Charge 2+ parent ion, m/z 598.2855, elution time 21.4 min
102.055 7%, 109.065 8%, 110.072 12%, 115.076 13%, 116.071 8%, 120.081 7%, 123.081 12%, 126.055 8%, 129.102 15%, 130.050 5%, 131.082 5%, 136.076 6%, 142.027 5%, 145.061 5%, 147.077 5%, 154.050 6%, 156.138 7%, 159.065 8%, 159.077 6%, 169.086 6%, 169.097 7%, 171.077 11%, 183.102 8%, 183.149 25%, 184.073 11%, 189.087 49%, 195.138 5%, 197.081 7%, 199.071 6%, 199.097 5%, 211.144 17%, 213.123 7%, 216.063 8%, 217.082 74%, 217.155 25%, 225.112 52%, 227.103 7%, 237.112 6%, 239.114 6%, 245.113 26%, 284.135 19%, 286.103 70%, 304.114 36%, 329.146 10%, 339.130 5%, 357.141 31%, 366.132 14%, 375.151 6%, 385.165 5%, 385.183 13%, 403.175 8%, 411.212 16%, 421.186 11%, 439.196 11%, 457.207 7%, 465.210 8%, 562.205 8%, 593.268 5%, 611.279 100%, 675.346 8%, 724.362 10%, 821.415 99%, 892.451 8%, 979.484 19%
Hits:
- SESAPLPETHQ (very strong, 99%)
Mods: none
Molecular formula: C50H78N14O20
Matched intensity: 65%
Residues whose order the peaks leave open: S1-E2, P7-E8
Matched peaks: E immonium (102.06); H immonium (110.07); y1-NH3 (130.05); int(SA-CO) (131.08); y1 (147.08); int(SA) (159.08); int(AP) (169.10); int(PL-CO) (183.15); a2 (189.09); b2-H2O (199.07); int(PL) (211.14); b2 (217.08); int(PE) (227.10); int(TH) (239.11); y2 (284.14); b3-H2O (286.10); b3 (304.11); b4-H2O (357.14); b4 (375.15); y3 (385.18); y7++ (411.21); int(PETH) (465.21); y5-H2O (593.27); y5 (611.28); int(PLPETH) (675.35); y6 (724.36); y7 (821.42); y8 (892.45); y9 (979.48)

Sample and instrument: The sample originates from Mus musculus. The sample: material: brain; strain: C57BL/KS; genotype: Lepr db/+; health: lean control; time: age 15 weeks. Digestion protocol: none (no protease). The spectra were recorded with HCD fragmentation.